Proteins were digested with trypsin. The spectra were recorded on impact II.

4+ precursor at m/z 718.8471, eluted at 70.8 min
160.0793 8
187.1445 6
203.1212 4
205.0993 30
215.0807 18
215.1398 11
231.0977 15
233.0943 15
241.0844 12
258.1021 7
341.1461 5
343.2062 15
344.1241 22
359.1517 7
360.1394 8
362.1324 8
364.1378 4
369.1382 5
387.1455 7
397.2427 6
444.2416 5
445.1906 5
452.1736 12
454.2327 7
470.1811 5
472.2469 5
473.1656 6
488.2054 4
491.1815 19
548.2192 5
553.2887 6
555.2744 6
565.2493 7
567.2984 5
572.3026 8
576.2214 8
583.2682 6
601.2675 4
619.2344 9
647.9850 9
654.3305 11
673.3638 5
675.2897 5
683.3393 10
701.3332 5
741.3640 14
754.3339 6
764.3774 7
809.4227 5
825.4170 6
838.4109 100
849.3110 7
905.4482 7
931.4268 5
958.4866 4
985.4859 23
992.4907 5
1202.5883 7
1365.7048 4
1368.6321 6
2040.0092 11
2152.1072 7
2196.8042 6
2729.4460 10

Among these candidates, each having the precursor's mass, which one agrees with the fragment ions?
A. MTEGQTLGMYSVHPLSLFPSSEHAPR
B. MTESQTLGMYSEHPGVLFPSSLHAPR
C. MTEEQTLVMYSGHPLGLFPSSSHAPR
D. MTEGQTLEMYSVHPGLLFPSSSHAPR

Option C, MTEEQTLVMYSGHPLGLFPSSSHAPR.

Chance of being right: 0.99
Fragment matches: 187.14 [int. TL-CO] | 205.10 [a2] | 215.08 [b2-H2O] | 215.14 [int. TL] | 231.10 [int. TE] | 233.09 [b2] | 343.21 [y3] | 344.12 [b3-H2O] | 360.14 [int. TEE] | 362.13 [b3] | 473.17 [b4-H2O] | 491.18 [b4] | 567.30 [y5] | 619.23 [b5] | 654.33 [y6] | 741.36 [y7] | 754.33 [b13^2] | 838.41 [y8] | 905.45 [y17^2] | 985.49 [y9] | 1365.70 [y13] | 2040.01 [y19]